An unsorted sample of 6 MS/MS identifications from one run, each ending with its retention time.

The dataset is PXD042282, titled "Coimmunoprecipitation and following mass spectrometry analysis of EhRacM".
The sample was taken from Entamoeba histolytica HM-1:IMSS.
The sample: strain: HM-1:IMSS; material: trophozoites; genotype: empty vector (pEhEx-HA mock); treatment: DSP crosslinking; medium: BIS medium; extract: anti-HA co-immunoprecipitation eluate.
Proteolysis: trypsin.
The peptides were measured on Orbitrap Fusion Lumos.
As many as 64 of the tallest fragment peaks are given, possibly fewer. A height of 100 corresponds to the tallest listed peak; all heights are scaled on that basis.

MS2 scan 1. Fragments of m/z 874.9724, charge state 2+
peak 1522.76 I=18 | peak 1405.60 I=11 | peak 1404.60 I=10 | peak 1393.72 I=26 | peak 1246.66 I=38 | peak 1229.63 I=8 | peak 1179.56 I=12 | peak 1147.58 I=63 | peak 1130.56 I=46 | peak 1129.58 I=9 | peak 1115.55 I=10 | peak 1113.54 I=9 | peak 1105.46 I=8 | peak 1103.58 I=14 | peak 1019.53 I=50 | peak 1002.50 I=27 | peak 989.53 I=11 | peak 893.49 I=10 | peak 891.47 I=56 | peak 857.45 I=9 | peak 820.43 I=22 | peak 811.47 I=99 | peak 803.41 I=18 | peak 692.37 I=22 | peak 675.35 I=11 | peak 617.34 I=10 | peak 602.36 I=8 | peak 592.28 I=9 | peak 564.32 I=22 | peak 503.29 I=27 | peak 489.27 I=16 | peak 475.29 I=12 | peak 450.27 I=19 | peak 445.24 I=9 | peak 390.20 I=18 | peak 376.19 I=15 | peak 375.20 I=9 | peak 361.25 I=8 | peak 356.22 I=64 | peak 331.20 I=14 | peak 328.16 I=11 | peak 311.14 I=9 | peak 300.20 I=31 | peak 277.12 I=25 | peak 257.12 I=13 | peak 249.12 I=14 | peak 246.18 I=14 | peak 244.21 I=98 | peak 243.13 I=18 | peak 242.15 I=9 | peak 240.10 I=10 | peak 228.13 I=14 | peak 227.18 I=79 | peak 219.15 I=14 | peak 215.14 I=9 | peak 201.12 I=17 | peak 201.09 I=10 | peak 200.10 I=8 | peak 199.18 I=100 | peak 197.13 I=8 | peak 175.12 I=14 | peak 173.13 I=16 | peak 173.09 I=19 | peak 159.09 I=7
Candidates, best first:
  LIEFVQQAQQNGFVK | 0.99
Peak annotations: 199.18 -> a2; 227.18 -> b2; 356.22 -> b3; 1147.58 -> y10; 891.47 -> y8; 1019.53 -> y9; 1130.56 -> y10-NH3; 1246.66 -> y11; 1002.50 -> y9-NH3; 503.29 -> b4; 1393.72 -> y12; 277.12 -> internal-EF; 564.32 -> y5; 692.37 -> y6; 820.43 -> y7; 450.27 -> y4; 1522.76 -> y13; 243.13 -> internal-IE; 803.41 -> y7-NH3; 390.20 -> internal-IEF; 489.27 -> internal-IEFV; 376.19 -> internal-EFV; 246.18 -> y2; 249.12 -> internal-EF-CO; 228.13 -> internal-VQ; 257.12 -> internal-QQ; 475.29 -> a4; 328.16 -> internal-QQA; 675.35 -> y6-NH3; 375.20 -> internal-FVQ; 215.14 -> internal-IE-CO; 200.10 -> internal-QA; 1229.63 -> y11-NH3; 602.36 -> b5
Recorded at 68.1 min

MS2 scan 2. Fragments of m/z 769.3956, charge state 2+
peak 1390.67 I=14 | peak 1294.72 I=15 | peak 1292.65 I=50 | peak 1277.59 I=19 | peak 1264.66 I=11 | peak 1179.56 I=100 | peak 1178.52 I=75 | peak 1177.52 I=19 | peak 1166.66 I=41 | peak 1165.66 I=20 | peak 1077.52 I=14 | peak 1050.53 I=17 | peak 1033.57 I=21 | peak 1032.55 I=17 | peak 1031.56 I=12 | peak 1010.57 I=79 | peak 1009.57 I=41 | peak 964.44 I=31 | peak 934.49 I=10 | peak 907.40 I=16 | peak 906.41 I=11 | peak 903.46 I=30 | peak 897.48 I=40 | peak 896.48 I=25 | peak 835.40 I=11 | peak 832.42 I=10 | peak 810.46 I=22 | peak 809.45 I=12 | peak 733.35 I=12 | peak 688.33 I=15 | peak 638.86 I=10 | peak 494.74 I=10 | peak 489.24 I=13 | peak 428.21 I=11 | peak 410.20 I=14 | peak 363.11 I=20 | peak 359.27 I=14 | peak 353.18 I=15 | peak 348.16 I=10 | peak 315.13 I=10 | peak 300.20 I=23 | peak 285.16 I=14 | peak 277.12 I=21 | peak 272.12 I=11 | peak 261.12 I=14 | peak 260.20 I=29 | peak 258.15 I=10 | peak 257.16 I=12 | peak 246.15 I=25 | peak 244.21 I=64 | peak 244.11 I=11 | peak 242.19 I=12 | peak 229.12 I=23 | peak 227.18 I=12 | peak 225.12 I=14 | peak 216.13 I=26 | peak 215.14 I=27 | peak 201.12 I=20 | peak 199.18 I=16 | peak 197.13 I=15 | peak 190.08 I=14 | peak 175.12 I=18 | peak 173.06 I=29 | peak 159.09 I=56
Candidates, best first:
  SKPYIDQAFELIN | 0.99
Peak annotations: 1179.56 -> b10; 1292.65 -> b11; 903.46 -> b8; 216.13 -> b2; 246.15 -> y2; 229.12 -> y2-NH3; 1050.53 -> b9; 1264.66 -> a11; 832.42 -> b7
Recorded at 75.3 min

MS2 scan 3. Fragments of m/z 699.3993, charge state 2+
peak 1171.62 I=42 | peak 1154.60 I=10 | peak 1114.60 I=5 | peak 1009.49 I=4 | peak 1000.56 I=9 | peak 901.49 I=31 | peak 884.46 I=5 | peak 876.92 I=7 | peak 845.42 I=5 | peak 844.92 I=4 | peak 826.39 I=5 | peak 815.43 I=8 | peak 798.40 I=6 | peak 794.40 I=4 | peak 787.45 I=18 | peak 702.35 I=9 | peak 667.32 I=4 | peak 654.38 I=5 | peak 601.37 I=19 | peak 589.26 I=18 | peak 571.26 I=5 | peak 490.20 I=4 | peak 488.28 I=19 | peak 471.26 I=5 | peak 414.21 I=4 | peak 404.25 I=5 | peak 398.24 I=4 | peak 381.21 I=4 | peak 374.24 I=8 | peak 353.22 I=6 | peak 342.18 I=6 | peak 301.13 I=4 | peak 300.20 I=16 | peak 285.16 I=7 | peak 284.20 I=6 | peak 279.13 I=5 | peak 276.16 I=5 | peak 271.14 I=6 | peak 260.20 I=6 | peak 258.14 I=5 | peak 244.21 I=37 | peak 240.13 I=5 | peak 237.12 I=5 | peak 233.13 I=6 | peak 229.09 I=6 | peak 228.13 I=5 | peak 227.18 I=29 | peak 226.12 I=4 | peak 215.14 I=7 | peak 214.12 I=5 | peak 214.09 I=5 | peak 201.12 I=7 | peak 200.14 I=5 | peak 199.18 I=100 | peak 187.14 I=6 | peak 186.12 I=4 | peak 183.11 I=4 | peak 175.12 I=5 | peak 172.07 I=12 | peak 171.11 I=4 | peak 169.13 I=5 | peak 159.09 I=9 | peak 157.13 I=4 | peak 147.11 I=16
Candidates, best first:
  LIGNVNWLNNIK | 0.99
Peak annotations: 199.18 -> a2; 1171.62 -> y10; 901.49 -> y7; 227.18 -> b2; 488.28 -> y4; 601.37 -> y5; 787.45 -> y6; 147.11 -> y1; 172.07 -> internal-GN; 1154.60 -> y10-NH3; 1000.56 -> y8; 159.09 -> Imm-W; 374.24 -> y3; 285.16 -> internal-IGN; 342.18 -> internal-LNN; 260.20 -> y2; 229.09 -> internal-NN; 271.14 -> internal-GNV; 284.20 -> b3; 471.26 -> y4-NH3; 884.46 -> y7-NH3; 1114.60 -> y9; 228.13 -> internal-LN; 200.14 -> internal-LN-CO; 214.12 -> internal-NV; 186.12 -> internal-NV-CO; 414.21 -> internal-NWL; 398.24 -> b4; 301.13 -> internal-NW; 171.11 -> internal-IG; 381.21 -> b4-NH3
Recorded at 73.2 min

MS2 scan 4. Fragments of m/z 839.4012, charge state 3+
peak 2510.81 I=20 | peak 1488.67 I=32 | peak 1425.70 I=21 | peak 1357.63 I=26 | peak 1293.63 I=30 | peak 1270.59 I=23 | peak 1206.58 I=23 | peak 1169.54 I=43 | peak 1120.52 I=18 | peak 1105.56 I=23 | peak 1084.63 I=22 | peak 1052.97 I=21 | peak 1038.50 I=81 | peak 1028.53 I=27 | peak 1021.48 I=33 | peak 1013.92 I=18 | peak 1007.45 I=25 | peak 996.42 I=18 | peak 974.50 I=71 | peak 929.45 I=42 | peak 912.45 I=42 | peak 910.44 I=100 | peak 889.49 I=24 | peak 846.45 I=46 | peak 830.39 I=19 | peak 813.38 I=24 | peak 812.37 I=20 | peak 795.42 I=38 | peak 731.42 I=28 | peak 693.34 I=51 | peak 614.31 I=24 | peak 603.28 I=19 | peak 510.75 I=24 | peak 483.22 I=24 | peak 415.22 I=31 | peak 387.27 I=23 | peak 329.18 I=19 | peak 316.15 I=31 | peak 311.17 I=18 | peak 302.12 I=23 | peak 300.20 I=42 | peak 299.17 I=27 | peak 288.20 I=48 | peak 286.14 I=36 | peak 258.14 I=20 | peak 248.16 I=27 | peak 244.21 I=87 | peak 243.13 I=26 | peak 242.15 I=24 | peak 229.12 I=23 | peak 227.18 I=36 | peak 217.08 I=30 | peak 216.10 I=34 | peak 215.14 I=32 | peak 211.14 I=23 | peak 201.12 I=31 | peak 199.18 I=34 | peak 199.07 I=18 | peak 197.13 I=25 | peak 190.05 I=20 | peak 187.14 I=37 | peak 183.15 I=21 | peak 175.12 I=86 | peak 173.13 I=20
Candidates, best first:
  GDLSQISEVVMSTMQDNFM(ox)VIR | 0.99
Peak annotations: 910.44 -> y7; 175.12 -> y1; 1038.50 -> y8; 974.50 -> y8-CH4SO; 288.20 -> y2; 846.45 -> y7-CH4SO; 1169.54 -> y9; 929.45 -> b9; 795.42 -> y6; 286.14 -> b3; 1021.48 -> y8-NH3; 1488.67 -> y12; 316.15 -> internal-DLS; 415.22 -> internal-SEVV; 1293.63 -> y11-CH4SO; 731.42 -> y6-CH4SO; 1028.53 -> b10; 1357.63 -> y11; 510.75 -> y8-H2O++; 483.22 -> b5-H2O; 614.31 -> b6; 387.27 -> y3; 1270.59 -> y10; 812.37 -> b8-H2O; 258.14 -> a3; 830.39 -> b8; 329.18 -> internal-LSQ; 311.17 -> internal-LSQ-H2O
Recorded at 91.2 min

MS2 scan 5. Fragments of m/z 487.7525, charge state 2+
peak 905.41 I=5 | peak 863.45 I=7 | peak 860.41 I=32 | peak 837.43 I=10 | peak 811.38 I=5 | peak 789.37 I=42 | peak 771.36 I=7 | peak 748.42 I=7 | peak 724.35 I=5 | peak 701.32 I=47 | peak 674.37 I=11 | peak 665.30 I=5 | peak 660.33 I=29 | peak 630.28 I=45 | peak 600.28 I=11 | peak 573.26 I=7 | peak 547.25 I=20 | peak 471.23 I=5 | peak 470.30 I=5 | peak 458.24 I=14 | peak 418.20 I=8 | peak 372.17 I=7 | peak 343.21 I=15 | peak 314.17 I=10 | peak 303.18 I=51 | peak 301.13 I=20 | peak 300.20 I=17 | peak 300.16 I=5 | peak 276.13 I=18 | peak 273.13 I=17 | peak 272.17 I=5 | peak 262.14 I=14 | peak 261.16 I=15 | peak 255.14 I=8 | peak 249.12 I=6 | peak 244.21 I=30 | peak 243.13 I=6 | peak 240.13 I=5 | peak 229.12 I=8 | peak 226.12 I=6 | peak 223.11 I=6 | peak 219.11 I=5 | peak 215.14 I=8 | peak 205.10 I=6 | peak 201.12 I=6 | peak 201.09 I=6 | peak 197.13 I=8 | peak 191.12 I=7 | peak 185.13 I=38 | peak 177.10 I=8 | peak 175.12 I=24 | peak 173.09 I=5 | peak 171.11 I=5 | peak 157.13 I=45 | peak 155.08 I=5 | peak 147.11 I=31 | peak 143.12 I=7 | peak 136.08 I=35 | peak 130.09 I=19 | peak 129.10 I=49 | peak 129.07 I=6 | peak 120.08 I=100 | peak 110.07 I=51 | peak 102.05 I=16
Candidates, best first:
  HYAVEIDK | 0.98
Peak annotations: 110.07 -> Imm-H; 129.10 -> y1-H2O; 136.08 -> Imm-Y; 147.11 -> y1; 301.13 -> b2; 130.09 -> y1-NH3; 273.13 -> a2; 102.05 -> Imm-E; 262.14 -> y2; 674.37 -> y6; 600.28 -> b5; 837.43 -> y7; 372.17 -> b3; 471.23 -> b4; 300.16 -> internal-AVE
Likely co-fragmented peptide: LAELEDQR, charge 2, m/z 487.25; its peaks: 175.12 -> y1; 185.13 -> b2; 303.18 -> y2; 314.17 -> b3; 418.20 -> y3; 547.25 -> y4; 660.33 -> y5; 789.37 -> y6; 860.41 -> y7
Recorded at 33.6 min

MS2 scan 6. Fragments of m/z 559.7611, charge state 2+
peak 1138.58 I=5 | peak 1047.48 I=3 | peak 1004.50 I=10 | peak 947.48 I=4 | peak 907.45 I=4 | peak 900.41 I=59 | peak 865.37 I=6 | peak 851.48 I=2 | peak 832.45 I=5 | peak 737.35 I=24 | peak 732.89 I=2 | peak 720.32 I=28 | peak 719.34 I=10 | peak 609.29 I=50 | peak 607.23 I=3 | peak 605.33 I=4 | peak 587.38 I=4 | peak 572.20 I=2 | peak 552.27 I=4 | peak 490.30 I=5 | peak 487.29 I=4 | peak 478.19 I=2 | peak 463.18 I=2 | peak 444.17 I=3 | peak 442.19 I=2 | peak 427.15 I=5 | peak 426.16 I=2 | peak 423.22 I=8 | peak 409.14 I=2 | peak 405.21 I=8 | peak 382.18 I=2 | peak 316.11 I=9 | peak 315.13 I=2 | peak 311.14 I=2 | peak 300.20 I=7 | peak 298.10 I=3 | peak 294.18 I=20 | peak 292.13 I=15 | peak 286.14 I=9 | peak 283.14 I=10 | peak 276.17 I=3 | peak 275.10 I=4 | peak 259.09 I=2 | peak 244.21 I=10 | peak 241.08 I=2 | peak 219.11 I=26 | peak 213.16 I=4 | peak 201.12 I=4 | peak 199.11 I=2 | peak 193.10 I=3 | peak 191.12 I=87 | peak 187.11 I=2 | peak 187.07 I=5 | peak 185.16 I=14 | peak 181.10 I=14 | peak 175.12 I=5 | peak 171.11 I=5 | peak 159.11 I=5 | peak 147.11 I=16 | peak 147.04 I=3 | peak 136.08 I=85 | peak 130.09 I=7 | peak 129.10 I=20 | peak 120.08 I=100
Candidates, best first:
  AFYQGEEFK | 0.99
Peak annotations: 120.08 -> Imm-F; 191.12 -> a2; 136.08 -> Imm-Y; 900.41 -> y7; 609.29 -> y5; 720.32 -> y6-NH3; 219.11 -> b2; 737.35 -> y6; 294.18 -> y2; 129.10 -> y1-H2O; 147.11 -> y1; 292.13 -> internal-YQ; 283.14 -> internal-FY-CO; 316.11 -> internal-GEE; 405.21 -> y3-H2O; 423.22 -> y3; 130.09 -> y1-NH3; 187.07 -> internal-GE; 552.27 -> y4; 298.10 -> internal-GEE-H2O; 1047.48 -> y8; 444.17 -> internal-QGEE; 276.17 -> y2-H2O; 311.14 -> internal-FY; 478.19 -> internal-YQGE; 259.09 -> internal-EE; 442.19 -> y7-NH3++; 241.08 -> internal-EE-H2O; 315.13 -> internal-QGE; 382.18 -> b3; 463.18 -> internal-GEEF
Likely co-fragmented peptide: LGDLNDTLTR, charge 2, m/z 559.30; its peaks: 171.11 -> b2; 175.12 -> y1; 286.14 -> b3; 490.30 -> y4; 605.33 -> y5; 832.45 -> y7; 947.48 -> y8; 1004.50 -> y9
Recorded at 49.0 min